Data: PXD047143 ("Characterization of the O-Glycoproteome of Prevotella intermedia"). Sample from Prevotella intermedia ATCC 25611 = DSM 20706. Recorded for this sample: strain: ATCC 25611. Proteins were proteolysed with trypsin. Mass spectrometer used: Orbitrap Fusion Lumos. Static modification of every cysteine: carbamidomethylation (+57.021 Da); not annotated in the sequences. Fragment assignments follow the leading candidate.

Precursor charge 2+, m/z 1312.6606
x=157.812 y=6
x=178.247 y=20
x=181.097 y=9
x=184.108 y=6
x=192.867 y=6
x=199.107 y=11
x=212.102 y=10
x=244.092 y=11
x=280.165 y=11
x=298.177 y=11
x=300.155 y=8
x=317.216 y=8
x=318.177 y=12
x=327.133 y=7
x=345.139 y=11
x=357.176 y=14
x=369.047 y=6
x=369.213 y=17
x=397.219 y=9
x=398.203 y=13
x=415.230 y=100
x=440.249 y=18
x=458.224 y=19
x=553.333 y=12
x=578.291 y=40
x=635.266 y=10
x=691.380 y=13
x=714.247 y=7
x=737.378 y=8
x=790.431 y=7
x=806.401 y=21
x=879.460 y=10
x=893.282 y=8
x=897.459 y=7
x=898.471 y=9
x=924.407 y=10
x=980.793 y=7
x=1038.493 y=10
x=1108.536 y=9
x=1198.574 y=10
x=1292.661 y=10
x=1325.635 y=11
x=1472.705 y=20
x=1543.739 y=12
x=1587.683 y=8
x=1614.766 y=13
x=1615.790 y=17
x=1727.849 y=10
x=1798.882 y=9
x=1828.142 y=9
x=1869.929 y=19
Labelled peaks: 318.177 is y3 +NGK, 415.230 is y4 +P, 578.291 is y5 +Y, 691.380 is y6 +L, 806.401 is y7 +D, 1325.635 is y11, 1472.705 is y12 +F, 1543.739 is y13 +A, 1614.766 is y14 +A, 1727.849 is y15 +I, 1798.882 is y16 +A, 1869.929 is y17 +A, 357.176 is b3 +LDQ, 458.224 is b4 +T, 897.459 is b9, 397.219 is y4-H2O, 398.203 is y4-NH3, 737.378 is b7-H2O, 879.460 is b9-H2O, 181.097 is int(TP-H2O), 184.108 is int(PN-CO), 199.107 is int(TP), 212.102 is int(PN), 244.092 is int(DQ), 280.165 is int(PTV-H2O), 298.177 is int(PTV), 300.155 is int(TPT), 345.139 is int(DQT), 369.213 is int(PTVA), 440.249 is int(PTVAA), 553.333 is int(PTVAAI)
Peptide call: LDQTPTVAAIAAFQDYLDLYPNGK 99%
Calculated monoisotopic mass: 2623.3170 Da | Error: -3.9 ppm | Bond coverage: 14 of 23 | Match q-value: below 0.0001